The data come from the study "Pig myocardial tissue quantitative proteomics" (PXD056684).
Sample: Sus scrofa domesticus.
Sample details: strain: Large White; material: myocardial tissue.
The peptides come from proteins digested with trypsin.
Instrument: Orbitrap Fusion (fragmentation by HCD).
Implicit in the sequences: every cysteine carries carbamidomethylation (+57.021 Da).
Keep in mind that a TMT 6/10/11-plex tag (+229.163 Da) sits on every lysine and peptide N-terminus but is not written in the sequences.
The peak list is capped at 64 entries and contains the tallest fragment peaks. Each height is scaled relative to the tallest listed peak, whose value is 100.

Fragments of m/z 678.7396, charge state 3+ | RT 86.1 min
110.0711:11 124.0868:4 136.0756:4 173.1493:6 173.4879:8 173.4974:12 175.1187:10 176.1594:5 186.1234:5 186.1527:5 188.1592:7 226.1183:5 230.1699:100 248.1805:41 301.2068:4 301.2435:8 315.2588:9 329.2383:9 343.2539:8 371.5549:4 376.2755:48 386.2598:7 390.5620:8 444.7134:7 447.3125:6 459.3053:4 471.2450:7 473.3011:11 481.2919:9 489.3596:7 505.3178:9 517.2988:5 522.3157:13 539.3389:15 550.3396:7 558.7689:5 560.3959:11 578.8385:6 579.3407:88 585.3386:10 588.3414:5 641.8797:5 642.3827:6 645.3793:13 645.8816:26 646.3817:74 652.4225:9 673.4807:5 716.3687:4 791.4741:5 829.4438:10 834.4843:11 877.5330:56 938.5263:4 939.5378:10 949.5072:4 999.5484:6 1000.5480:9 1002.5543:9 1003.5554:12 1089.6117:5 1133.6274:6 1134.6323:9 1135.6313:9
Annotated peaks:
376.2755 y1
539.3389 y2
652.4225 y3
877.5330 y5
1089.6117 y7
329.2383 b1
386.2598 b2
517.2988 b3
588.3414 b4
473.3011 b5²⁺
579.3407 b7²⁺
522.3157 y2-NH3
301.2435 a1
136.0756 imm(Y)
230.1699 tag ion
Sequences that fit:
1. VGMAKPDPQIYK | 99%
Chemical formula: C85[13C]12H159N18[15N]3O23S | Theoretical neutral mass: 2033.1952 Da | Precursor error: +0.9 ppm | Intensity explained: 45% | Cleavages seen: 9 of 11 | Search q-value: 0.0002